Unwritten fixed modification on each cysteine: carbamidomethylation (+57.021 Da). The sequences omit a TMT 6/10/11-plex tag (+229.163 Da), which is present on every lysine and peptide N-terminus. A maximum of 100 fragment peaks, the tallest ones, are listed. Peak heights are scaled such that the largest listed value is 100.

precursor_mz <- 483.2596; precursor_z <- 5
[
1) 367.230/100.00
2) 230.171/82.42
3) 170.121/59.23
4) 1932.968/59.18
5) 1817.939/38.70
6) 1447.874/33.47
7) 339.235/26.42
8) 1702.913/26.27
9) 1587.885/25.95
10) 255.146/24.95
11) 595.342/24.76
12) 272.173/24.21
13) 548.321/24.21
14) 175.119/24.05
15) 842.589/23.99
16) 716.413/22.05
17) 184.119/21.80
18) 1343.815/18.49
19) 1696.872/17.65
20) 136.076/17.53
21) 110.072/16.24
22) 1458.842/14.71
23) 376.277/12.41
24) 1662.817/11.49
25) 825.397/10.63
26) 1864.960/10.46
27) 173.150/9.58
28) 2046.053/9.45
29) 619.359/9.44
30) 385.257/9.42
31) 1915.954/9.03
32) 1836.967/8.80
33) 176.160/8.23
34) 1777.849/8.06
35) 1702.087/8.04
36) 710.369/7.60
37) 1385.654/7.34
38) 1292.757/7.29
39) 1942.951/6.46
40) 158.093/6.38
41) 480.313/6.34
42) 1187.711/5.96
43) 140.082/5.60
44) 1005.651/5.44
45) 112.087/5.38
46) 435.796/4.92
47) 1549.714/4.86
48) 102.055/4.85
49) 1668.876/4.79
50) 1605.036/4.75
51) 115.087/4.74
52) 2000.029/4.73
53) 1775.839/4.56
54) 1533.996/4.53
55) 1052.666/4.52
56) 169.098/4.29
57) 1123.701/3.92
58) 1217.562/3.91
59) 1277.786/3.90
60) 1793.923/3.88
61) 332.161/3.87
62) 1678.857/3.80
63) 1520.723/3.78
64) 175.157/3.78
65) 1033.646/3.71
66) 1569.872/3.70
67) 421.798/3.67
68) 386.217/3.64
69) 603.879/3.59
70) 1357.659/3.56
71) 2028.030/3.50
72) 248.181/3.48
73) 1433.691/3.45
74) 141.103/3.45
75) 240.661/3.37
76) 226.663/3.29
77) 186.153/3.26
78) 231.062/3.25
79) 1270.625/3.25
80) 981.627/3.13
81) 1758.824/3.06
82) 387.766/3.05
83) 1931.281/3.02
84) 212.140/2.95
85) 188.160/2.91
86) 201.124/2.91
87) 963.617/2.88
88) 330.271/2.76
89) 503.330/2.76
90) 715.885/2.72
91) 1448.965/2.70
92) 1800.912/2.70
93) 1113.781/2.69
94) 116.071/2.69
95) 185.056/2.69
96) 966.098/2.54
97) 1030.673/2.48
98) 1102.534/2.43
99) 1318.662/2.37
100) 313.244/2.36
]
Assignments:
367.230  b1
230.171  cleaved tag
1932.968  y14
1817.939  y13
339.235  a1
1702.913  y12
1587.885  y11
255.146  y2-NH3
595.342  b3
272.173  y2
548.321  y4
175.119  y1
716.413  y6
184.119  b1^2
1343.815  y9
1696.872  b10
136.076  Y immonium
110.072  H immonium
1458.842  y10
825.397  b5
1864.960  b12
2046.053  y15
619.359  y5
385.257  y3
1915.954  y14-NH3
1836.967  a12
710.369  b4
158.093  y1-NH3
480.313  b2
1187.711  y8
112.087  R-NH3 immonium
102.055  E immonium
1668.876  a10
2000.029  a13
169.098  int. PA
1793.923  b11
332.161  int. PAY
1678.857  b10-H2O
1569.872  y11-H2O
2028.030  b13
141.103  int. PA-CO
240.661  b2^2
231.062  int. DD
1800.912  y13-NH3
Peptide candidates:
1. HLDDDEDRKNPAYIPR 99%
Monoisotopic mass: 2411.2599 Da
Bond coverage: 14 of 15
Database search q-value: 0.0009
Protein: Protein CASC3 (CASC3, O15234)
Position in protein: 169-184
Precursor neutral mass: 2411.262 Da
Order not fixed by the main ion series: K9-N10

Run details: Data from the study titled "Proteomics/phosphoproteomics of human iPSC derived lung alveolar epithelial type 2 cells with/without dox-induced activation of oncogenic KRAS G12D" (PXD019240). Derived from Homo sapiens. Experimental condition: strain: iPSC line with NKX2-1 GFP and SFTPC tdTomato reporters; material: iPSC-derived alveolar epithelial type 2 cells; genotype: doxycycline-inducible KRAS G12D in AAVS1; extract: whole proteome; tmt mix: doxycycline vs vehicle. The peptides result from digestion with trypsin. These spectra were measured on Q Exactive HF-X. Peaks come from MaxQuant's processed lists, in which most multiply charged fragments are given as 1+.